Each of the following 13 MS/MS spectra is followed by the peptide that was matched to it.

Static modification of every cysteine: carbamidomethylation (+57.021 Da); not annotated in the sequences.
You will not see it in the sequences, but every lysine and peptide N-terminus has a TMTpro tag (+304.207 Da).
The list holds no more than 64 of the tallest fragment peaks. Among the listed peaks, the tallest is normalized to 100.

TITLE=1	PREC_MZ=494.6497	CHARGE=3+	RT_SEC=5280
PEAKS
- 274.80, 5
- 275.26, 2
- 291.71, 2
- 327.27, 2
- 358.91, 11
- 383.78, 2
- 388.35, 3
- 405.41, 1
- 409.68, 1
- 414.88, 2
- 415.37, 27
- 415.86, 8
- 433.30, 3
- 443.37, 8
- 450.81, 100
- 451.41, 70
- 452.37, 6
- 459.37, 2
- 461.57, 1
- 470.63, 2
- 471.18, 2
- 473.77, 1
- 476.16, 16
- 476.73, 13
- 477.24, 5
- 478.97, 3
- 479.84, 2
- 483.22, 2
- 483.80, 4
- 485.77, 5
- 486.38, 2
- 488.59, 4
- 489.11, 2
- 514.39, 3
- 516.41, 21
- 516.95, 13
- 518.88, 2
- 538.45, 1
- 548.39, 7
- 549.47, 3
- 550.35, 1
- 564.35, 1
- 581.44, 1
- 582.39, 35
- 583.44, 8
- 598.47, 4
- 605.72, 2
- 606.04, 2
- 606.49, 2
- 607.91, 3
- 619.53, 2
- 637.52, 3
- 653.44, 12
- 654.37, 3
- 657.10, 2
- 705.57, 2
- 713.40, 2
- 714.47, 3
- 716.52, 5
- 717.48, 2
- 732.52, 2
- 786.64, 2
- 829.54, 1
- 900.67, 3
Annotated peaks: y1 (451.41) | y2 (582.39) | y2^2 (291.71) | y3 (653.44) | b4 (716.52) | b4^2 (358.91) | b5^2 (415.37) | b6 (900.67) | b6^2 (450.81) | b7^2 (516.41) | y1-18 (433.30) | y1 iso1 (452.37) | y2 iso1 (583.44) | y3 iso1 (654.37) | b4 iso1 (717.48)
Matches:
1) VIQALAMK [0.99]
Formula: C55[13C]14H122N12[15N]4O16S
Monoisotopic mass: 1480.9297 Da
Error: -1.6 ppm
From protein: Leucine-rich PPR motif-containing protein, mitochondrial (LRPPRC, P42704)

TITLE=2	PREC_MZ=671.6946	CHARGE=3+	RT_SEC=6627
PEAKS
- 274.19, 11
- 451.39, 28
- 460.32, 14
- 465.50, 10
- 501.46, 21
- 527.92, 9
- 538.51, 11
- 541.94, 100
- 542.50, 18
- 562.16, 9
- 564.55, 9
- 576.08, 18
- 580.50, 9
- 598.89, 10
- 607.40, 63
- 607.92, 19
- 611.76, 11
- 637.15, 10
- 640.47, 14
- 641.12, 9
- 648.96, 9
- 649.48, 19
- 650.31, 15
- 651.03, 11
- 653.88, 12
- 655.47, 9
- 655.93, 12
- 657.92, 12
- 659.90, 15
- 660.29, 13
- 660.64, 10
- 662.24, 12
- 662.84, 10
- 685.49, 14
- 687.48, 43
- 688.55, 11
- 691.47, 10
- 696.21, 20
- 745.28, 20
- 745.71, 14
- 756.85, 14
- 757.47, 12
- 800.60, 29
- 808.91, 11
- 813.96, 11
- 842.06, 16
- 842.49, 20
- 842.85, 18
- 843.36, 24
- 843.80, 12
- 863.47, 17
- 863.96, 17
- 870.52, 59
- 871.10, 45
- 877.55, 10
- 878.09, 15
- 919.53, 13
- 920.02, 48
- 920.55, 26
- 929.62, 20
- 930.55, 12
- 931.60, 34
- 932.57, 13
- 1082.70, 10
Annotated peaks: y2 (274.19) | y4 (501.46) | y5 (687.48) | y6 (800.60) | y7 (931.60) | y10^2 (662.24) | b1 (465.50) | b3 (691.47) | b5 (919.53) | b6 (1082.70) | b6^2 (541.94) | b7^2 (607.40) | b10^2 (813.96) | b11^2 (870.52) | b12^2 (920.02) | y5 iso1 (688.55) | y7 iso1 (932.57)
Matches:
1) CLLNNYMIWNLVR [0.90]
Formula: C85[13C]7H146N22[15N]2O22S2
Monoisotopic mass: 2012.0660 Da
Error: -2.0 ppm
From protein: Endothelin-converting enzyme 1 (ECE1, P42892)

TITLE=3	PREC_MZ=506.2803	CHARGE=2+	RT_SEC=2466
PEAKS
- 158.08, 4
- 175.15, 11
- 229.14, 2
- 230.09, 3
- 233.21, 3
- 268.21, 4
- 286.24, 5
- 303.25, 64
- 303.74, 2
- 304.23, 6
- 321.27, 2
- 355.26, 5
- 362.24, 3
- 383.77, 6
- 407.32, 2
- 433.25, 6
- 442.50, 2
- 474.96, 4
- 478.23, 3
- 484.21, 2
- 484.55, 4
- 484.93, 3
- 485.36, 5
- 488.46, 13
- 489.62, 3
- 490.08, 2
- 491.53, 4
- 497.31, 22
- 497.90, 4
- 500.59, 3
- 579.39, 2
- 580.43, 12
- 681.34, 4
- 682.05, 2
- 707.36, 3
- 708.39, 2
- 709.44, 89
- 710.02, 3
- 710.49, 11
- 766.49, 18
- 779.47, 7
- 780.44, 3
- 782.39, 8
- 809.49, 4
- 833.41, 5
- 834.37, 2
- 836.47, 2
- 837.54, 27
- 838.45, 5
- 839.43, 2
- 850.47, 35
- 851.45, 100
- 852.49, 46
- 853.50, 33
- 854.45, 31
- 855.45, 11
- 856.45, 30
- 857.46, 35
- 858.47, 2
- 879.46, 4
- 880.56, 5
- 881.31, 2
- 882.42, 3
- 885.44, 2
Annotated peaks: y1 (175.15) | y3 (303.25) | b1 (362.24) | b2 (433.25) | b3 (580.43) | b4 (709.44) | b5 (766.49) | b6 (837.54) | y1-17 (158.08) | y2-17 (229.14) | y3-17 (286.24) | a6 (809.49) | precursor-18^2 (497.31) | b6 iso1 (838.45)
Matches:
1) GAFEGAR [0.95]
Formula: C38[13C]7H71N11[15N]2O13
Monoisotopic mass: 1010.5470 Da
Error: -0.9 ppm
From protein: C-type mannose receptor 2 (MRC2, Q9UBG0)

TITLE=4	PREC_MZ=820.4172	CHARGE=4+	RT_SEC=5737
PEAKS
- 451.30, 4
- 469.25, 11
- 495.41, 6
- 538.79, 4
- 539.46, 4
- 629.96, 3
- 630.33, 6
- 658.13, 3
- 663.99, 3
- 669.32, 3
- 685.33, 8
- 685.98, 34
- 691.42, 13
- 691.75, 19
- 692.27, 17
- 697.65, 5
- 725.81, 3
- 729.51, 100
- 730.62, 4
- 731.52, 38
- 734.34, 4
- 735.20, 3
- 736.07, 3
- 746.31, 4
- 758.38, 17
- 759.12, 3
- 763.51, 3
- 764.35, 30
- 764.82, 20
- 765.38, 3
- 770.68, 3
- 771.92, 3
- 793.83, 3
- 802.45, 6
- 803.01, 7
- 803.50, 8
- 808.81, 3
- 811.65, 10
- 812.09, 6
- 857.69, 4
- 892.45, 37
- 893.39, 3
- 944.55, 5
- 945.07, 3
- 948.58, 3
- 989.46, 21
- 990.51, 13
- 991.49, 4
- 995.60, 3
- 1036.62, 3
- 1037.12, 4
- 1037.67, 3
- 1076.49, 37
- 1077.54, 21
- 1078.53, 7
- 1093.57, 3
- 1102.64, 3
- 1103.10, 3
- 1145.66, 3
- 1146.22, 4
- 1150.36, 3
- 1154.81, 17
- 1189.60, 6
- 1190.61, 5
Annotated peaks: y7 (892.45) | y8 (989.46) | y9 (1076.49) | y10 (1189.60) | b18^2 (1145.66) | b18^3 (764.35) | b18-18^3 (758.38) | y7 iso1 (893.39) | y8 iso1 (990.51) | y9 iso1 (1077.54) | y10 iso1 (1190.61)
Matches:
1) AHLDHIPDYTPPLLTTISPEQESDER [0.90]
Formula: C138[13C]7H225N35[15N]2O49
Monoisotopic mass: 3277.6427 Da
Error: -0.9 ppm
From protein: CLK4-associating serine/arginine rich protein (CLASRP, Q8N2M8)

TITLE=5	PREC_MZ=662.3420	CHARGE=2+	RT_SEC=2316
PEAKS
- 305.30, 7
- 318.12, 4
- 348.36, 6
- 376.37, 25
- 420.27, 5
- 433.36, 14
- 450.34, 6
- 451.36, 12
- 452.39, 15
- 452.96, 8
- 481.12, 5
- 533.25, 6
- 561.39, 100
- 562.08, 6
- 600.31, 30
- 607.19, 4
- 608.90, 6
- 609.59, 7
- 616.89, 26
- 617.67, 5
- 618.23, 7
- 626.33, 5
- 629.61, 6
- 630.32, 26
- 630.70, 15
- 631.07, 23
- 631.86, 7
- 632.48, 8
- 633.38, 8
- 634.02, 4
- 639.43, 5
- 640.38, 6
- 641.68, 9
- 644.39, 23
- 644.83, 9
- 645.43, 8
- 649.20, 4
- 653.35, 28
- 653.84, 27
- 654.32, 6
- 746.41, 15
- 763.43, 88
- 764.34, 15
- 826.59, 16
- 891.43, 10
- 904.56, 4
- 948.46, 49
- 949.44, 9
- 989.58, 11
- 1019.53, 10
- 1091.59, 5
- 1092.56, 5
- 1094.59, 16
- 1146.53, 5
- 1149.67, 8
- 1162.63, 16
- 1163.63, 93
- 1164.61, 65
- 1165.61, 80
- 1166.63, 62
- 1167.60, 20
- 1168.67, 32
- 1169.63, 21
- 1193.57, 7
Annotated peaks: y6 (763.43) | y7 (891.43) | y8 (948.46) | b1 (376.37) | b2 (433.36) | b3 (561.39) | b6 (826.59) | b7 (989.58) | b8 (1149.67) | y2-17 (318.12) | y6-17 (746.41) | b4-18 (640.38) | a1 (348.36) | precursor-18^2 (653.35) | y6 iso1 (764.34) | y8 iso1 (949.44)
Matches:
1) AGQPPAYCR [0.99]
Formula: C51[13C]7H91N15[15N]2O16S
Monoisotopic mass: 1322.6726 Da
Error: -2.4 ppm
From protein: 3'-5' exoribonuclease HELZ2 (HELZ2, Q9BYK8)

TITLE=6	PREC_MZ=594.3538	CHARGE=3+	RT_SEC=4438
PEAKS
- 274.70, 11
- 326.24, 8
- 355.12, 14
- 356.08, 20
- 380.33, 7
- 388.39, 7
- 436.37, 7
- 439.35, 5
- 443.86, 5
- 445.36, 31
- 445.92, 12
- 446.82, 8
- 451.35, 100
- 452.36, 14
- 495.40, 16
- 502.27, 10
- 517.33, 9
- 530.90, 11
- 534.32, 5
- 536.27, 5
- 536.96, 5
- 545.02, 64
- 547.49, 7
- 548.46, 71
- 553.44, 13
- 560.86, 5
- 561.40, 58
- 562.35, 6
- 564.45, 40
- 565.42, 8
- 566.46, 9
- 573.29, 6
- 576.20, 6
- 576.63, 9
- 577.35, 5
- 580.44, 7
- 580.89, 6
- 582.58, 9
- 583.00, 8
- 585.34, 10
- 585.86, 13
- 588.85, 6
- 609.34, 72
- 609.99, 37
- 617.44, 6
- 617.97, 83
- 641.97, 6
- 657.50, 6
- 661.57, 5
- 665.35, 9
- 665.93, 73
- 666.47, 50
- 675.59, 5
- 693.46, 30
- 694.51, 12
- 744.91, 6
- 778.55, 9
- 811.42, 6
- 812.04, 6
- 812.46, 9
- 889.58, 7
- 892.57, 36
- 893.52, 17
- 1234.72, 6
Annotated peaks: y1 (451.35) | y2 (564.45) | y3 (693.46) | y5 (889.58) | y5^2 (445.36) | y6^2 (502.27) | y7^2 (566.46) | b2 (553.44) | b4 (778.55) | b5 (892.57) | b6^2 (495.40) | b7^2 (545.02) | b8^2 (609.34) | b9^2 (665.93) | y2-17 (547.49) | y5-18^2 (436.37) | y1 iso1 (452.36) | y2 iso1 (565.42) | y3 iso1 (694.51) | b5 iso1 (893.52)
Matches:
1) TFPQNPVELK [0.98]
Formula: C70[13C]14H135N15[15N]4O22
Monoisotopic mass: 1780.0380 Da
Error: +0.9 ppm
From protein: Microtubule-actin cross-linking factor 1, isoforms 1/2/3/4/5 (MACF1, Q9UPN3)

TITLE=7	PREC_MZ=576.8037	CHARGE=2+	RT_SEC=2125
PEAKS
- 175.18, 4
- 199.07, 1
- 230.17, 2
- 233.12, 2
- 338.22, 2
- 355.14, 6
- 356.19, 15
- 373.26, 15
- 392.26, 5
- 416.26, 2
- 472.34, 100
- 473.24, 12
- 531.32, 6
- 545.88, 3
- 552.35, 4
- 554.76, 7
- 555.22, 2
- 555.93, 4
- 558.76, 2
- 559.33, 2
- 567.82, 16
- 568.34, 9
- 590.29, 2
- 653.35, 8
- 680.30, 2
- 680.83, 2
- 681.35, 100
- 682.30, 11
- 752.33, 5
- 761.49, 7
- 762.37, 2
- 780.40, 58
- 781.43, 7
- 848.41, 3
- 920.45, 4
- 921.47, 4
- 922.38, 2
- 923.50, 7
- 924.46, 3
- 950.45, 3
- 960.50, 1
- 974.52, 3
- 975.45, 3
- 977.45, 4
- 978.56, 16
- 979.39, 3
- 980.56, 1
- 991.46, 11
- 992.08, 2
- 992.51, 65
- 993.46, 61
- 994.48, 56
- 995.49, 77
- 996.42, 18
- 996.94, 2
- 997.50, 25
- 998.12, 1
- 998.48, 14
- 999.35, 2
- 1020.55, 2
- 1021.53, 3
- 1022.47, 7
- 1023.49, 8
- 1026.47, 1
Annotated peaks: y1 (175.18) | y3 (373.26) | y4 (472.34) | y6 (761.49) | b1 (392.26) | b2 (552.35) | b3 (681.35) | b4 (780.40) | b6 (978.56) | y3-17 (356.19) | b6-18 (960.50) | a3 (653.35) | precursor-18^2 (567.82) | y4 iso1 (473.24) | b3 iso1 (682.30) | b4 iso1 (781.43) | b6 iso1 (979.39)
Matches:
1) SCEVPTR [0.98]
Formula: C41[13C]7H82N12[15N]2O16S
Monoisotopic mass: 1151.5929 Da
Error: -0.1 ppm
From protein: Complement decay-accelerating factor (CD55, P08174)

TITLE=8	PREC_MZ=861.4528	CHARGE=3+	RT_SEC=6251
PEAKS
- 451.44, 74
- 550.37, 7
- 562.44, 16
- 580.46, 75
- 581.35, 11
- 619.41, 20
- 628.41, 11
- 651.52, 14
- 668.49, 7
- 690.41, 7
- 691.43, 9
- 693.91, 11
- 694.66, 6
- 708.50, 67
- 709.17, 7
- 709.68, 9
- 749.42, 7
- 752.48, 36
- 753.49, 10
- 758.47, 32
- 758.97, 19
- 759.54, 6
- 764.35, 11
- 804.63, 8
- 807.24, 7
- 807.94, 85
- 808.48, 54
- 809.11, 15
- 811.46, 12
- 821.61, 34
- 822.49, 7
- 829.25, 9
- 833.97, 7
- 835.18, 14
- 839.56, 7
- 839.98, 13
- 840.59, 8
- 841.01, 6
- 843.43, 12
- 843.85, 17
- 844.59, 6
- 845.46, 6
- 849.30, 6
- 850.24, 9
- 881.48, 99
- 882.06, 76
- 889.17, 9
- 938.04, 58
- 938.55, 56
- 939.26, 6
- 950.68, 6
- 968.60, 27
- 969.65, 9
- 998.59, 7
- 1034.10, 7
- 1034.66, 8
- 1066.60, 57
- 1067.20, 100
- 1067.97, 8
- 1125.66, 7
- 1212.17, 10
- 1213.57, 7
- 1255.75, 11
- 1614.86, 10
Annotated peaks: y1 (451.44) | y2 (580.46) | y3 (708.50) | y4 (821.61) | y5 (968.60) | b3 (651.52) | b4 (752.48) | b9 (1255.75) | b9^2 (628.41) | b10^2 (693.91) | b11^2 (758.47) | b12 (1614.86) | b12^2 (807.94) | b13^2 (881.48) | b14^2 (938.04) | b16^2 (1066.60) | y2-18 (562.44) | y3-18 (690.41) | y3-17 (691.43) | y4-17 (804.63) | y5-18 (950.68) | b9-18^2 (619.41) | b11-18^2 (749.42) | y2 iso1 (581.35) | b4 iso1 (753.49) | y4 iso1 (822.49) | y5 iso1 (969.65)
Matches:
1) QAFTPSSTMMEVFLQEK [0.99]
Formula: C103[13C]14H186N22[15N]4O34S2
Monoisotopic mass: 2581.3417 Da
Error: -2.0 ppm
From protein: Ubiquitin-associated protein 2-like (UBAP2L, Q14157)

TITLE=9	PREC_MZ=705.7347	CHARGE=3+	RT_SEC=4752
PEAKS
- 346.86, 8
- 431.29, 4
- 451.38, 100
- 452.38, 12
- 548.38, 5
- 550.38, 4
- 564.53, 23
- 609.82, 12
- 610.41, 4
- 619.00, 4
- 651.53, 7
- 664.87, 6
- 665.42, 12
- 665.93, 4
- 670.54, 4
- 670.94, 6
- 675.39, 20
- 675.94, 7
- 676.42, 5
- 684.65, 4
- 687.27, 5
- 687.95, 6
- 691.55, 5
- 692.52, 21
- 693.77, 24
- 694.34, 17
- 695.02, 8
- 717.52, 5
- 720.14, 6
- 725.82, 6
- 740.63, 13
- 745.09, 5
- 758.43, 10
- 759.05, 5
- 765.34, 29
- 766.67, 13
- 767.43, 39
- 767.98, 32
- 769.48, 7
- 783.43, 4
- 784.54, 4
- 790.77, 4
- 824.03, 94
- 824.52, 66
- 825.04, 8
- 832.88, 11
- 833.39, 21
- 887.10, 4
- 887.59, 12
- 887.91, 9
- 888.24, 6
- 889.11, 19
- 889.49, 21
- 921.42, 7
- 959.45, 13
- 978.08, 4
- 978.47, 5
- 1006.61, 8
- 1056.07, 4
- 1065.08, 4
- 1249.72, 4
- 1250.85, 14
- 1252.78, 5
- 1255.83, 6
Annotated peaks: y1 (451.38) | y2 (564.53) | y3 (665.42) | y4 (766.67) | b8^2 (619.00) | b12^2 (833.39) | b8-18^2 (609.82) | b11-18^2 (767.43) | b12-18^2 (824.03) | b3 or b9^2 (675.39) | y1 iso1 (452.38)
Matches:
1) LEQNTCSVITTLK [0.99]
Formula: C79[13C]14H161N19[15N]4O29S
Monoisotopic mass: 2114.1902 Da
Error: -3.8 ppm
From protein: WD repeat and FYVE domain-containing protein 1 (WDFY1, Q8IWB7)

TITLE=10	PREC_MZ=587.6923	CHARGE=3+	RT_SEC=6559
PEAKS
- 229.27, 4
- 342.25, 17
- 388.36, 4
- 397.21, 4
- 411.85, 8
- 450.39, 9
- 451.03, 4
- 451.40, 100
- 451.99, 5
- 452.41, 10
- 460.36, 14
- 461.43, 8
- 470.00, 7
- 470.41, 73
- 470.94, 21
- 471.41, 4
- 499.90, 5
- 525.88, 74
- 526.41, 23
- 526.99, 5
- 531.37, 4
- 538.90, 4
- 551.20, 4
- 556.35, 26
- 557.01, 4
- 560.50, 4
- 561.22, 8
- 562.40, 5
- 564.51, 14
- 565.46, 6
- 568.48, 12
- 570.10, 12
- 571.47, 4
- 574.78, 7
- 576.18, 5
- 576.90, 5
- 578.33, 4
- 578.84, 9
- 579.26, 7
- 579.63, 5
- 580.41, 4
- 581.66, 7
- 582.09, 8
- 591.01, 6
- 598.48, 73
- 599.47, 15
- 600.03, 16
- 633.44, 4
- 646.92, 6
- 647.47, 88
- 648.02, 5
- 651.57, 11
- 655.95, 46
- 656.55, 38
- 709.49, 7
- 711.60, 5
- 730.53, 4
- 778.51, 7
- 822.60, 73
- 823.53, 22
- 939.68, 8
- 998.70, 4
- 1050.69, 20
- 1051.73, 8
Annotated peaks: y1 (451.40) | y2 (598.48) | y3 (711.60) | y5 (939.68) | y5^2 (470.41) | b3 (709.49) | b4 (822.60) | b4^2 (411.85) | b5^2 (460.36) | b6 (1050.69) | b6^2 (525.88) | b8^2 (655.95) | y2 iso1 (599.47) | b4 iso1 (823.53) | b6 iso1 (1051.73)
Matches:
1) QLYLPMLFK [0.99]
Formula: C73[13C]14H139N13[15N]4O18S
Monoisotopic mass: 1760.0556 Da
Error: -0.3 ppm
From protein: Exportin-1 (XPO1, O14980)

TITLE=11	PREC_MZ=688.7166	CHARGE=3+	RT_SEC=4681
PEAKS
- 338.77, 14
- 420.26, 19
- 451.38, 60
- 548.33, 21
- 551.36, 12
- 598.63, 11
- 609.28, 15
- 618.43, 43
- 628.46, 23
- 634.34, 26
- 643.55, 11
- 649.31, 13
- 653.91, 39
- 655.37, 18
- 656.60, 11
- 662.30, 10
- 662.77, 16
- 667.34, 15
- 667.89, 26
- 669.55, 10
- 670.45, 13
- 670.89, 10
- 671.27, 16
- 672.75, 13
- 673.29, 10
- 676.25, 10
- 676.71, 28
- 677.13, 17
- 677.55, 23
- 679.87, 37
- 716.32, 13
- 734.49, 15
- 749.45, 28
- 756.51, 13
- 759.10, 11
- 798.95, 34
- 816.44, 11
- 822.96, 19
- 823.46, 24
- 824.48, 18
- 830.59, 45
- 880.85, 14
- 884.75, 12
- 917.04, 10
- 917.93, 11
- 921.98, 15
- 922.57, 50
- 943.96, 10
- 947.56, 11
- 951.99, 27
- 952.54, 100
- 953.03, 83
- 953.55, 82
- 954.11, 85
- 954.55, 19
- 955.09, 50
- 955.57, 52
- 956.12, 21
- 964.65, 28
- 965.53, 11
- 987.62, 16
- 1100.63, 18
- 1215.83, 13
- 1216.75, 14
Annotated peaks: y1 (451.38) | y5 (964.65) | y10^2 (822.96) | b1 (420.26) | b5 (987.62) | b6 (1100.63) | y5-17 (947.56) | a3 (649.31) | b2 or y2 (548.33) | y9^2 or b9^2 (759.10) | y5 iso1 (965.53)
Matches:
1) DQEFYIPYRPK [0.99]
Formula: C85[13C]14H148N18[15N]4O25
Monoisotopic mass: 2063.1337 Da
Error: -2.8 ppm
From protein: ATP-dependent RNA helicase DDX54 (DDX54, Q8TDD1)

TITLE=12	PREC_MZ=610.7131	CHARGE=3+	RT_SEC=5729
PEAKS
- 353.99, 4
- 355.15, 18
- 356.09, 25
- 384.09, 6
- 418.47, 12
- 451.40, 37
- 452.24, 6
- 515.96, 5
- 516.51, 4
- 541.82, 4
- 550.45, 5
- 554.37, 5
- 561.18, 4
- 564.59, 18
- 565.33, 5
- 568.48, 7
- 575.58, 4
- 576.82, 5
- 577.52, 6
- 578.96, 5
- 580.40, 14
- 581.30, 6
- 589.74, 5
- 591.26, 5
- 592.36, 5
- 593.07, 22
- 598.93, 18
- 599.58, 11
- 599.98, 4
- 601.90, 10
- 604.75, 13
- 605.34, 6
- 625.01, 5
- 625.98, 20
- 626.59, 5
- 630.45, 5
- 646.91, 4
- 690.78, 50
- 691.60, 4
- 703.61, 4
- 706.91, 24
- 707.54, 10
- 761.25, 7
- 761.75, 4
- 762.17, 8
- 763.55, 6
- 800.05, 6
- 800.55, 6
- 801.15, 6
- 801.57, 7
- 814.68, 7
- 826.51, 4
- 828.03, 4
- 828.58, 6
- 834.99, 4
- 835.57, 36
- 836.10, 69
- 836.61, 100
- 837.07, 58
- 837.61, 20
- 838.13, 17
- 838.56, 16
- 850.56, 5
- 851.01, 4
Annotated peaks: y1 (451.40) | y2 (580.40) | y4^2 (564.59) | y6^2 (706.91) | b1 (418.47) | b3 (703.61) | b5^2 (625.98) | b6^2 (690.78) | y1 iso1 (452.24) | y2 iso1 (581.30)
Matches:
1) LWVKDEK [0.95]
Formula: C67[13C]21H143N13[15N]6O21
Monoisotopic mass: 1829.1233 Da
Error: -3.2 ppm
From protein: Kinesin-like protein KIF23 (KIF23, Q02241)

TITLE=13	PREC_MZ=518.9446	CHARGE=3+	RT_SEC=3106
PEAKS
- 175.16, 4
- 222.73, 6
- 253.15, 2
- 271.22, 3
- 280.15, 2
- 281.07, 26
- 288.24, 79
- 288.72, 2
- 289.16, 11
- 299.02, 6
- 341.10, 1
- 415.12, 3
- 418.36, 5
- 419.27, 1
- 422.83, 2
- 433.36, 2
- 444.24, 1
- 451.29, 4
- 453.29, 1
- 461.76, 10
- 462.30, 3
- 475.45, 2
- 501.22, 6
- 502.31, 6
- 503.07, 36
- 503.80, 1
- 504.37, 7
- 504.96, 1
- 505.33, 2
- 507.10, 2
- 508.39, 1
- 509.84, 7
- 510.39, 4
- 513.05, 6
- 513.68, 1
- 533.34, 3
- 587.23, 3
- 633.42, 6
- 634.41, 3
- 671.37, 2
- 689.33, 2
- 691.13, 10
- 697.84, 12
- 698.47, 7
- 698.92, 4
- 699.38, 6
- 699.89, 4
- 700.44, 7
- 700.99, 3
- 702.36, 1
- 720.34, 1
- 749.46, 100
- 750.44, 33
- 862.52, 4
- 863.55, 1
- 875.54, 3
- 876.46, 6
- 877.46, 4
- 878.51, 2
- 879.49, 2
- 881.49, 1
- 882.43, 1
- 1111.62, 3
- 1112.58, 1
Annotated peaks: y1 (175.16) | y3^2 (222.73) | y6^2 (418.36) | y7^2 (461.76) | b1 (433.36) | b2 (504.37) | b3 (633.42) | b7 (1111.62) | b9^2 (691.13) | b3 iso1 (634.41) | b7 iso1 (1112.58)
Matches:
1) QAESFEDLRR [0.90]
Formula: C60[13C]7H108N18[15N]2O22
Monoisotopic mass: 1553.8123 Da
Error: -0.2 ppm
From protein: THO complex subunit 2 (THOC2, Q8NI27)

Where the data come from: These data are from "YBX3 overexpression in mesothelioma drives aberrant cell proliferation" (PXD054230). Sample from Homo sapiens. The study examines changes in RNA-binding proteins in malignant pleural mesothelioma using orthogonal organic phase separation (OOPS). Interfaces (RNA-bound proteins) and inputs (total proteome) of three patient-derived mesothelioma cell lines and healthy primary control cells grown under standard conditions were TMT-multiplexed and analysed, with each deposited result covering all cell lines. Digestion: trypsin. The mass spectrometer used was Orbitrap Fusion Lumos, with CID as the fragmentation method. The fragment scans are low resolution (about ±0.5 m/z).